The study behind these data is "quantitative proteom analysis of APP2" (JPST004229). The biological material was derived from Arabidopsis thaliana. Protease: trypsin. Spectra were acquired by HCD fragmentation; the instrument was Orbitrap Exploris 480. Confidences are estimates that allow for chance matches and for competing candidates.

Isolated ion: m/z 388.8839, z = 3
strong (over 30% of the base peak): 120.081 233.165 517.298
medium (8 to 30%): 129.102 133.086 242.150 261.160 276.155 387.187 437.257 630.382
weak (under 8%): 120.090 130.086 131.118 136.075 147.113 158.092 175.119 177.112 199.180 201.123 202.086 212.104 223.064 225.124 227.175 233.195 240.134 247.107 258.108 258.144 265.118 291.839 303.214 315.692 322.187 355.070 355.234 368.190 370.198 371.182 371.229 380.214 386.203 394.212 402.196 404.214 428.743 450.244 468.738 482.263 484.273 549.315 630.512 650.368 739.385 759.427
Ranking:
  KSDALTVQFR - 0.99
PTMs: none | Explained intensity: 32% | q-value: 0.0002 | Protein match: V-type proton ATPase subunit D (VHA-D, Q9XGM1) | Residues: 37-46 | Neutral mass: 1163.630 Da
Peak identities: 120.08 is imm F; 158.09 is y1-NH3; 175.12 is y1; 258.14 is b5^2; 322.19 is y2; 387.19 is int. SDAL; 402.20 is b4; 450.24 is y3; 549.32 is y4; 650.37 is y5